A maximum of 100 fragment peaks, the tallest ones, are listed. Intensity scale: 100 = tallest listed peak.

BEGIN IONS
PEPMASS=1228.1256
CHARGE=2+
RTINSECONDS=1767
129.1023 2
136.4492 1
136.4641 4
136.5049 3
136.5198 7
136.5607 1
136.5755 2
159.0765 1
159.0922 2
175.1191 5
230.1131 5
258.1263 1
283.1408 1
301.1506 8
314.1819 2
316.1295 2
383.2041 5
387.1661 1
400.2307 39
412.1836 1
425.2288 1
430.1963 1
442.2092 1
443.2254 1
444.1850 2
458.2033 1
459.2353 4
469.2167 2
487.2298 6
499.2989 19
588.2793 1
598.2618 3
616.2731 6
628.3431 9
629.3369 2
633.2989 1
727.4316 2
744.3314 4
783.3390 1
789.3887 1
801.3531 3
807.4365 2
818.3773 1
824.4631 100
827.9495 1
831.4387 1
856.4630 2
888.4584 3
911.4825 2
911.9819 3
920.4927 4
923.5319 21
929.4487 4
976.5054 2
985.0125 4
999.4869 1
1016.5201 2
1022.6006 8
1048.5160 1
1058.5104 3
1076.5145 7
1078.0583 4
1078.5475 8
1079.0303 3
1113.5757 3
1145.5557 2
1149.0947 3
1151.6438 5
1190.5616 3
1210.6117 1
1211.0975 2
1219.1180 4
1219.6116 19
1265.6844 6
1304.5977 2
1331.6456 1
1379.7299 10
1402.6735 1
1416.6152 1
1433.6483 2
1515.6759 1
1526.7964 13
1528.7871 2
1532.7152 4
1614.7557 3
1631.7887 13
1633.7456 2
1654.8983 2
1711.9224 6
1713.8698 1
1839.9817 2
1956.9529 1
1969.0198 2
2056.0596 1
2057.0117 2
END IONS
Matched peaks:
824.4631 y7
400.2307 y3
923.5319 y8
499.2989 y4
1219.6116 prec-NH3++
1631.7887 b15
1526.7964 y13
1379.7299 y12
628.3431 y5
1022.6006 y9
301.1506 b4
1076.5145 b10
616.2731 b6
1711.9224 y15
487.2298 b5
1265.6844 y11
230.1131 b3
175.1191 y1
383.2041 y3-NH3
1151.6438 y10
1078.0583 y18++
459.2353 a5
1219.1180 prec-H2O++
1532.7152 b14
929.4487 b9
744.3314 b7
920.4927 y16++
985.0125 y17++
1149.0947 y20++
1113.5757 y19++
801.3531 b8
911.9819 y16-NH3++
1614.7557 b15-NH3
1190.5616 b11
598.2618 b6-H2O
1058.5104 b10-H2O
1433.6483 b13
469.2167 b5-H2O
1839.9817 y16
159.0922 immonium W
1654.8983 y14
856.4630 y15++
1304.5977 b12
444.1850 int. WEQ
911.4825 y16-H2O++
316.1295 int. WE
807.4365 y7-NH3
314.1819 int. QGK
1969.0198 y17
976.5054 y17-NH3++
588.2793 a6
783.3390 b8-H2O
258.1263 int. AW
1515.6759 b14-NH3
1956.9529 b18
443.2254 int. EQGK
458.2033 int. AAWE
159.0765 b2
827.9495 y14++
1416.6152 b13-NH3
387.1661 int. AWE
283.1408 b4-H2O
1048.5160 a10
Possible sequences:
#1 SAAAWEQGKFNNEVVPVEVPQR [99%]
Mods: none
Calculated mass: 2454.2292 Da
Cleavages seen: 18 of 21
Neutral mass: 2454.237 Da

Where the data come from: Species in the dataset: Cellulophaga lytica and Pseudosulfitobacter pseudonitzschiae. Cells harvested from RMAR agar plates, lysed in SDS/DTT buffer by sonication, digested using protein aggregation capture on microparticles; nano-LC (nLC1000) Orbitrap Exploris 480 data-dependent MS/MS, label-free quantification with MaxQuant. Sample conditions: material: cells from agar colonies; medium: RMAR agar (1.2% agar). The digesting enzyme was trypsin. The fragmentation method was HCD, and the measurements were made on Orbitrap Exploris 480.